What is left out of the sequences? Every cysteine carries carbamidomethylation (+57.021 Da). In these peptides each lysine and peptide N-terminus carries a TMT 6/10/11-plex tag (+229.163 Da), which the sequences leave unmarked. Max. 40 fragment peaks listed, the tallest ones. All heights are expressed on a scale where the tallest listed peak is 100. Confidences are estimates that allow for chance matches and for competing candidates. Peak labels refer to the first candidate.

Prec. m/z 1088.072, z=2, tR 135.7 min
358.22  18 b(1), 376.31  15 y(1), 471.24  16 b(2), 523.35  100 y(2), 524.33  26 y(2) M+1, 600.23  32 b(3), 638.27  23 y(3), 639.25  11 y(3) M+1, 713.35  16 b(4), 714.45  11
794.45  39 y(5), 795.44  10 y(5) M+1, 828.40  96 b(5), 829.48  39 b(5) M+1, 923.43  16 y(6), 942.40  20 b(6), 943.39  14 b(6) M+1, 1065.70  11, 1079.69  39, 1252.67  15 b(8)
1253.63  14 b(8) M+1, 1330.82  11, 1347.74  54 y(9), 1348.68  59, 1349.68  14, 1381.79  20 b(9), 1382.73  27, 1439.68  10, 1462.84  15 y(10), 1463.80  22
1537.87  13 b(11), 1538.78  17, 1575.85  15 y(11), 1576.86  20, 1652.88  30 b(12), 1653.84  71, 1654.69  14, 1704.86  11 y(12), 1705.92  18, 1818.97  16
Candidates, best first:
* QIELDNFYEGVDFK (prob. 0.99)
Molecular formula: C95[13C]8H153N19[15N]2O30 | From protein: Luminal-binding protein 4 (PAPYR_3039, A0ABQ8UTB7) | Protein positions: 412-425 | Organism: Paratrimastix pyriformis | Measured neutral mass: 2174.129 Da | Order taken from the database: F7-Y8, G10-V11

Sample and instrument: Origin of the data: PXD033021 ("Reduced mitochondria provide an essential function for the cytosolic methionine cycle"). Sample origin: Paratrimastix pyriformis. Sample conditions: material: cells; tmt channels: differential centrifugation subcellular fractions (LOPIT). The peptides result from digestion with trypsin. Acquisition details: instrument Orbitrap Fusion, fragmentation CID. The fragment scans are low resolution (about ±0.5 m/z).